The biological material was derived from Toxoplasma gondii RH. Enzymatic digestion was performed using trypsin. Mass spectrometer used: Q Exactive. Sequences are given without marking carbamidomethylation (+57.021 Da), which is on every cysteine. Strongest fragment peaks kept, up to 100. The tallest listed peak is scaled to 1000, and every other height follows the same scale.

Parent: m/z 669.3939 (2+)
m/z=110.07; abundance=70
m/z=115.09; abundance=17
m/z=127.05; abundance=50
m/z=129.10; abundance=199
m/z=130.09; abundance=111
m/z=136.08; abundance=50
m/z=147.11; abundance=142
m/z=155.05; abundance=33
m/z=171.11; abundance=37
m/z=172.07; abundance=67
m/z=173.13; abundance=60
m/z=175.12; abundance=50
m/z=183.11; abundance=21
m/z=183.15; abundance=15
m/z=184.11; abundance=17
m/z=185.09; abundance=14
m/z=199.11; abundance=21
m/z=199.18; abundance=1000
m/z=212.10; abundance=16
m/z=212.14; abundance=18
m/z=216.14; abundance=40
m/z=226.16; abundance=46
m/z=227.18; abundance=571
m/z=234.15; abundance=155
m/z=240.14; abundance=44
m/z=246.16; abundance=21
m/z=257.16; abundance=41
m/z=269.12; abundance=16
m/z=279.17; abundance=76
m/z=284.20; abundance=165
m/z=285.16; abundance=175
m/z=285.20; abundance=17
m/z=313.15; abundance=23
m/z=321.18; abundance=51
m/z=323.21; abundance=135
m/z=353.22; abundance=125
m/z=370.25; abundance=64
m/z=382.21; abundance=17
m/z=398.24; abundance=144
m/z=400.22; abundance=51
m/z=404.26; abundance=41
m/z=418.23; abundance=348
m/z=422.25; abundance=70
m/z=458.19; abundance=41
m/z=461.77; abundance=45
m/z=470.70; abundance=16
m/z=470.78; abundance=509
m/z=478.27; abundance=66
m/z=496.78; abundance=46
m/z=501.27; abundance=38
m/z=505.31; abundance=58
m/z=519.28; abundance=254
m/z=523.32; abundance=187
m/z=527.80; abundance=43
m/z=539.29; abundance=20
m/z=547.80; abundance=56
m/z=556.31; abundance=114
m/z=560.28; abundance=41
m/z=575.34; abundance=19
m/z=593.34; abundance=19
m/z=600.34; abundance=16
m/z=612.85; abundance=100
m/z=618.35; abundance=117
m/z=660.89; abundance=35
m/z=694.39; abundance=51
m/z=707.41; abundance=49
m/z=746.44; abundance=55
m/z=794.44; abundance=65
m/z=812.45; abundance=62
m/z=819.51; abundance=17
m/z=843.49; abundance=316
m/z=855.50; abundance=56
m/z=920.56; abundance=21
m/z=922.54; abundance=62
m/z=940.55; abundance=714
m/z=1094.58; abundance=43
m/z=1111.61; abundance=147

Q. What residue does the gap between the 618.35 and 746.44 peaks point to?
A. Spacing 128.09 -> lysine (K), residue mass 128.09.

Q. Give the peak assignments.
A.
ion	m/z
y1-H2O	129.10
y1-NH3	130.09
y1	147.11
internal-LG	171.11
internal-GN	172.07
internal-NP-CO	184.11
internal-PS	185.09
internal-TP	199.11
a2	199.18
internal-NP	212.10
y2-H2O	216.14
internal-PK	226.16
b2	227.18
y2	234.15
internal-GNP	269.12
b3	284.20
internal-LGN	285.16
y3	321.18
internal-PPK	323.21
a4	370.25
internal-LGNP	382.21
b4	398.24
y4-H2O	400.22
y4	418.23
y8++	422.25
y9-H2O++	461.77
y9++	470.78
b5-NH3	478.27
y5-H2O	501.27
y5	519.28
internal-PPKVT	523.32
y10++	527.80
y11-NH3++	547.80
y11++	556.31
y6-H2O	600.34
y12++	612.85
y6	618.35
p-NH3++	660.89
y7	746.44
b8	819.51
y8	843.49
b9	920.56
y9-H2O	922.54
y9	940.55
y11-NH3	1094.58
y11	1111.61

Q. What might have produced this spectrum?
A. LLGNPPKVTPSSK
How sure: 99%
Runners-up: none close

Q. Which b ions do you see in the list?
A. b2, b3, b4, b8 and b9.